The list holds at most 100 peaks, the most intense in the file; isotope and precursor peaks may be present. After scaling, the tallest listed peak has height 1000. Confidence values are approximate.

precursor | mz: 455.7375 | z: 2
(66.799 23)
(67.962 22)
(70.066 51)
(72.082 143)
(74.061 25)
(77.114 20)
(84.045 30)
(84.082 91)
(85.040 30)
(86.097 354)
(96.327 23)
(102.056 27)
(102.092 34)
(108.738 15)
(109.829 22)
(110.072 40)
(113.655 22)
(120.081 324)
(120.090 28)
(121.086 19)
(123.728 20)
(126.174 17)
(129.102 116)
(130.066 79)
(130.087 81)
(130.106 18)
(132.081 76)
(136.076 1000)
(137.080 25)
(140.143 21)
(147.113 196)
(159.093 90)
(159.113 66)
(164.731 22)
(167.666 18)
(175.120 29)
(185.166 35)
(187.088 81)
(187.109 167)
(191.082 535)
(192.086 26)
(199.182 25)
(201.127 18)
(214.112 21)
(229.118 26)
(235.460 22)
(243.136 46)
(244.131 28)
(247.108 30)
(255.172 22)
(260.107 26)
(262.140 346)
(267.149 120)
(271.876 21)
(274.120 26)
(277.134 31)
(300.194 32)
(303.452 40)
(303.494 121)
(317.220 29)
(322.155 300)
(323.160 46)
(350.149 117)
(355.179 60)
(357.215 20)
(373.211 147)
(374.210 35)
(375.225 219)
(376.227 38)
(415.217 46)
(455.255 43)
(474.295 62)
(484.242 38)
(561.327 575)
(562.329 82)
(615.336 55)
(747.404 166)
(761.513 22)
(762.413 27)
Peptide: YWSVIDK
Probability: 99%
Modifications: none
Theoretical neutral mass: 909.4596 Da
Precursor error: +0.9 ppm
Share of listed intensity explained: 62%
Cleavages seen: 6 of 6
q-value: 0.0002
From protein: Acetyl-coenzyme A synthetase (AcCoAS, Q9VP61)
Residues: 363-369
Protein's organism: Drosophila melanogaster
Measured neutral mass: 909.460 Da
Residues the ladder does not order: none
Annotated peaks:
72.082 → imm(V)
84.082 → imm(K-NH3)
86.097 → imm(L/I)
129.102 → y_1-H2O
130.087 → y_1-NH3
130.106 → y_1-H2O iso1
136.076 → imm(Y)
137.080 → imm(Y) iso1
147.113 → y_1
159.093 → imm(W)
159.113 → int. SV-CO
187.109 → int. SV
229.118 → int. ID
244.131 → y_2-H2O
262.140 → y_2
274.120 → int. WS
300.194 → int. SVI
322.155 → a_2
323.160 → a_2 iso1
350.149 → b_2
357.215 → y_3-H2O
375.225 → y_3
376.227 → y_3 iso1
415.217 → int. SVID
474.295 → y_4
561.327 → y_5
562.329 → y_5 iso1
747.404 → y_6

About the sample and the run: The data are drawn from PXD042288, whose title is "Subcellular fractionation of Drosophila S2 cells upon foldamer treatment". organism=Drosophila melanogaster. The sample: material: cultured cells; medium: Schneider's Drosophila medium; time: 48 h. Digestion: trypsin. Acquired on Q Exactive HF with HCD.